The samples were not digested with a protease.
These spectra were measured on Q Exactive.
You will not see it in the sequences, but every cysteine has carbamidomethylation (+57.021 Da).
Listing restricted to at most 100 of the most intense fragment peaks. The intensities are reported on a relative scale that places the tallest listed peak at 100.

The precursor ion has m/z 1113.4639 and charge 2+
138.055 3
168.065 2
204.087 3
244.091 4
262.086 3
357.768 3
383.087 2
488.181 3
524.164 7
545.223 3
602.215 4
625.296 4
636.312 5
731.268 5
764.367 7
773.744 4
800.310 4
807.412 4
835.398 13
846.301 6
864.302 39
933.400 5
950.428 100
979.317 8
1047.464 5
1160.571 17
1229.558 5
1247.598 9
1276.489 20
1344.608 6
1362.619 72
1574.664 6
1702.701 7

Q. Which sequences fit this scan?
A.
  RSFSASQADPLSDPDQM(+15.99)NED [90%]

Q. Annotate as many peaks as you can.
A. {"int DQ": 244.091, "int M(+15.99)N": 262.086, "int PDQM(+15.99)": 488.181, "y4": 524.164, "b6": 636.312, "int PDQM(+15.99)NE": 731.268, "b7": 764.367, "a8": 807.412, "b8": 835.398, "y7-H2O": 846.301, "y7": 864.302, "b9-NH3": 933.400, "b9": 950.428, "y8": 979.317, "b11": 1160.571, "b12": 1247.598, "y11": 1276.489, "b13-H2O": 1344.608, "b13": 1362.619}